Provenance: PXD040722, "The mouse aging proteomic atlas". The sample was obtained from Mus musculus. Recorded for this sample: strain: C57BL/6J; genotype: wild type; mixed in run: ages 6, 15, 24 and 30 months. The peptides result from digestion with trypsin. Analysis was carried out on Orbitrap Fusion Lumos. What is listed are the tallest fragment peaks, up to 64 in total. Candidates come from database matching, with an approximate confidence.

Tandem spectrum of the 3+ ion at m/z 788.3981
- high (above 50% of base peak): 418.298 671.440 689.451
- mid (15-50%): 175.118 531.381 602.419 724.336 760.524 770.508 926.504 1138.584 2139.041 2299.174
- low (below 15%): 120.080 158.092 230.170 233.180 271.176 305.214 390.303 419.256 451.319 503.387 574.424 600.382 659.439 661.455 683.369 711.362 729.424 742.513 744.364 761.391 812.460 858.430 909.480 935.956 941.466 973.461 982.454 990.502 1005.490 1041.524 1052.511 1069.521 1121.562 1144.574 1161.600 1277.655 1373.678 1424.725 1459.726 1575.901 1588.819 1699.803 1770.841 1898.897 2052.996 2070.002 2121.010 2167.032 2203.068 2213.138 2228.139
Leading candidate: (tmtpro)-NYEFFRPDNM(ox)EAQLIR, very likely
Mods: a TMTpro tag on the N-terminus and oxidation on M10 | Elemental formula: C99[13C]7H160N26[15N]2O31S | Monoisotopic mass: 2362.1701 Da | Intensity explained: 22% | Bonds covered: 10 of 15 | Protein: 6-phosphofructo-2-kinase/fructose-2,6-bisphosphatase 1 (Pfkfb1, P70266) | Residues: 90-105 | Organism: Mus musculus
Assigned peaks:
* 175.118 = y1
* 600.382 = y5
* 729.424 = y6
* 990.502 = y8
* 419.256 = b1
* 711.362 = b3
* 858.430 = b4
* 1005.490 = b5
* 1161.600 = b6
* 1373.678 = b8
* 744.364 = b9^2
* 158.092 = y1-NH3
* 271.176 = y2-NH3
* 812.460 = y7-CH4SO
* 926.504 = y8-CH4SO
* 1041.524 = y9-CH4SO
* 1138.584 = y10-CH4SO
* 1588.819 = y13-CH4SO
* 1144.574 = b6-NH3
* 1699.803 = b11-CH4SO
* 1770.841 = b12-CH4SO
* 1898.897 = b13-CH4SO
* 683.369 = a3
* 120.080 = F immonium
* 305.214 = tag ion